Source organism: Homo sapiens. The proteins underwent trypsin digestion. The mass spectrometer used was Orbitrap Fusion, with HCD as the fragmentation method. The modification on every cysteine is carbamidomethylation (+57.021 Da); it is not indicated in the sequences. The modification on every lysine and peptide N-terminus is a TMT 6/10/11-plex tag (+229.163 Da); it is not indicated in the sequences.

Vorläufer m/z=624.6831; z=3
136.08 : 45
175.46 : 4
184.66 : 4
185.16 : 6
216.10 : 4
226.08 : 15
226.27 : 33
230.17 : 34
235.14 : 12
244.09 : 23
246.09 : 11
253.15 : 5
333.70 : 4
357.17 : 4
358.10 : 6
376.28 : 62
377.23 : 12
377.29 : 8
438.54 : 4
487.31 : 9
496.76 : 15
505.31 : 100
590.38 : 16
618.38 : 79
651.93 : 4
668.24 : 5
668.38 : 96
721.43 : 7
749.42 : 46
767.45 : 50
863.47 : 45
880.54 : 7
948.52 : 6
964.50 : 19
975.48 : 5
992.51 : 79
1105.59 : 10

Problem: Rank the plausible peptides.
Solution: FQIMNEIVYEK
Est. probability: 99%

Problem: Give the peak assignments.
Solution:
- y_1, 376.28
- y_3, 668.38
- y_4, 767.45
- y_5, 880.54
- b_1, 377.23
- b_3, 618.38
- b_4, 749.42
- b_5, 863.47
- b_6, 992.51
- b_7, 1105.59
- y_2-H2O, 487.31
- b_6-NH3, 975.48
- a_3, 590.38
- a_4, 721.43
- internal-NE-CO, 216.10
- internal-NE-H2O, 226.08
- internal-NE, 244.09
- internal-MN, 246.09
- imm. Y, 136.08
- whole tag, 230.17

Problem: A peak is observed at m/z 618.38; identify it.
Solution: Assignment for m/z 618.38: b_3, i.e. the first 3 residues (FQI), charge 1+.

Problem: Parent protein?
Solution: U5 small nuclear ribonucleoprotein 200 kDa helicase (SNRNP200, O75643), residues 701 to 711.

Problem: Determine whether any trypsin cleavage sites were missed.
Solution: None.

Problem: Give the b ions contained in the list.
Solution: b1, b3, b4, b5, b6 and b7.